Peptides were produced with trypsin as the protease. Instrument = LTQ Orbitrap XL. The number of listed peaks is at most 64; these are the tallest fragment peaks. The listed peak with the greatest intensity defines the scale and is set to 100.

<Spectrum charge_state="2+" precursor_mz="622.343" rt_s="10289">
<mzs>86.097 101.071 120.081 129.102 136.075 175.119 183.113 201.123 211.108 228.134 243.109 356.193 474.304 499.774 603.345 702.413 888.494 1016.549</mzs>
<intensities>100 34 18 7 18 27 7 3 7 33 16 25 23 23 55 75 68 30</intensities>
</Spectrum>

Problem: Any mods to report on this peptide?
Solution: Nope.

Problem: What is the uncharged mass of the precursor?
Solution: Subtract 1.00728 from the m/z and multiply the result by 2: 1242.671 Da.

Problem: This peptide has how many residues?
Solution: Residue count: 10.

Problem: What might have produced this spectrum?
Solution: INQWVESVLR - very high, 99%

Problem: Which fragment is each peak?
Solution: 86.097 imm L/I, 702.413 y6+, 888.494 y7+, 603.345 y5+, 101.071 imm Q, 228.134 b2+, 1016.549 y8+, 175.119 y1+, 356.193 b3+, 474.304 y4+, 499.774 y8-H2O++, 243.109 int NQ, 211.108 b2-NH3+

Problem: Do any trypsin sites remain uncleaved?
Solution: None.

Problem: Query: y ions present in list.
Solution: y1, y4, y5, y6, y7 and y8.

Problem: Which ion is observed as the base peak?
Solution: For m/z 86.097, the assignment is imm L/I: the immonium ion of leucine or isoleucine.